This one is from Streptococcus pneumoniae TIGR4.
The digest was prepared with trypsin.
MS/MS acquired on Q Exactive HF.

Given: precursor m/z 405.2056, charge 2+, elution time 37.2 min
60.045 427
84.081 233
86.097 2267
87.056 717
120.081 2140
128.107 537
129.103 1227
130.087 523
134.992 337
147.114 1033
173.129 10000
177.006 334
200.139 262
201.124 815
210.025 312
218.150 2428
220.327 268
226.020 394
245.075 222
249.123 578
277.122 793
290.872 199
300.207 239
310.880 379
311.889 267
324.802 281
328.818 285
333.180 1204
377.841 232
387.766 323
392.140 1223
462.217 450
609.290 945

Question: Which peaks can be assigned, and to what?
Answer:
147.114,y1
218.150,y2
333.180,y3
462.217,y4
609.290,y5
201.124,b2
129.103,y1-H2O
130.087,y1-NH3
200.139,y2-H2O
60.045,a1
173.129,a2
84.081,imm. K-NH3
86.097,imm. L/I
120.081,imm. F

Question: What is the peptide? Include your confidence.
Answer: SLFEDAK
Confidence: 99%
Other candidates: none

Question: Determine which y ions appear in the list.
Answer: y1, y2, y3, y4 and y5.

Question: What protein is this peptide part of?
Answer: ATP-dependent zinc metalloprotease FtsH (ftsH, O69076), residues 270 to 276.